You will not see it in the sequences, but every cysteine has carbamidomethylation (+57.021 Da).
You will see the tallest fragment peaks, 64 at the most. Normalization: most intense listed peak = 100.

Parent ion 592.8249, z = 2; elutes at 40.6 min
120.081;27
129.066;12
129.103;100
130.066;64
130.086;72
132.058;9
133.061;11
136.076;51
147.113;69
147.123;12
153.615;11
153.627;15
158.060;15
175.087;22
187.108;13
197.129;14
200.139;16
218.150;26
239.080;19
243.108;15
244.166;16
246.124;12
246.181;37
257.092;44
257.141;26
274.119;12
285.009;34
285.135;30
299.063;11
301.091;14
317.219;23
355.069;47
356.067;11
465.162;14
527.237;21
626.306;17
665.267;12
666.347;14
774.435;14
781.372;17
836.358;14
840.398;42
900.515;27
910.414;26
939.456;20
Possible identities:
1. HFNQVVDVVK | almost certain
Chemical formula: C54H85N15O15
Bond coverage: 6 of 9
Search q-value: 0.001
Precursor neutral mass: 1183.635 Da
Order taken from the database: H1-F2, N3-Q4, V6-D7
Assigned peaks:
imm F: 120.08
y1-H2O: 129.10
y1-NH3: 130.09
y1: 147.11
y2: 246.18
a2: 257.14
b2: 285.14
b4: 527.24
b5: 626.31
b7: 840.40
y8: 900.52

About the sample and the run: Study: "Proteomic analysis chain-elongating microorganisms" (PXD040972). Experimental condition: organism: Clostridium kluyveri-dominated enrichment culture; material: cell pellet; medium: mineral medium. Protease: trypsin. Run on Q Exactive, fragmented with HCD.